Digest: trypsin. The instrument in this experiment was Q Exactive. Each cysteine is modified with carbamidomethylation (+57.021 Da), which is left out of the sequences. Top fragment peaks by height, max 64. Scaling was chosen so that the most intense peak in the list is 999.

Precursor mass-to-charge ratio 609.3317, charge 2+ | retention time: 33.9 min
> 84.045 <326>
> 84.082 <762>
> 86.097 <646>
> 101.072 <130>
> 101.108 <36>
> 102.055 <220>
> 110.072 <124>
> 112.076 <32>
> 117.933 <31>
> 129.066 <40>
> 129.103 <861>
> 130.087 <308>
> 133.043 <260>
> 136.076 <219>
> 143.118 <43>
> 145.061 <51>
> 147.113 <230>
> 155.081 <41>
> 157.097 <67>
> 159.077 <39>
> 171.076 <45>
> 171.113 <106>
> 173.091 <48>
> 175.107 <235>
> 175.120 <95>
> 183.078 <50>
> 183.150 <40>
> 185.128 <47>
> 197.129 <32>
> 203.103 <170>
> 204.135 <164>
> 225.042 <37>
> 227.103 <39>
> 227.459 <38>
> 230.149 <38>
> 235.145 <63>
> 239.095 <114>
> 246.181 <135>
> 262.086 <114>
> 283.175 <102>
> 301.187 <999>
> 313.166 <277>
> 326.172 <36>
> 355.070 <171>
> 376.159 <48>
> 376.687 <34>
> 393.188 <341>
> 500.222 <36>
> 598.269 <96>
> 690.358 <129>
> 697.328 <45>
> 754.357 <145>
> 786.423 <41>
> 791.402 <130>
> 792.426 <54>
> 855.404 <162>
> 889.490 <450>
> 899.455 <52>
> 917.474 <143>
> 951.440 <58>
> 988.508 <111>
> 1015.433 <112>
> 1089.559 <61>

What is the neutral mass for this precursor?
Mass (neutral) 1216.649 Da, computed as (m/z − 1.00728) × 2.

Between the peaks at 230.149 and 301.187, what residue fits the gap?
The spacing of 71.038 matches alanine (A), whose residue mass is 71.037.

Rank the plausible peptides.
KTAMDVASLPGK (0.99)

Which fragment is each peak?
{"b3": 301.187, "y1-H2O": 129.103, "imm K-NH3": 84.082, "imm L/I": 86.097, "y1-NH3": 130.087, "y1": 147.113, "y2": 204.135, "b9": 917.474, "y10": 988.508, "b3-H2O": 283.175, "y11": 1089.559, "b9-H2O": 899.455, "y8": 786.423, "b2": 230.149, "a1": 101.108}
Further peaks fit a co-eluting peptide: TTCTGVEM(ox)FR/2 at m/z 609.27, with y1 175.120, b2 203.103, y4 598.269, y5 697.328, y6 754.357, y7 855.404, y8 1015.433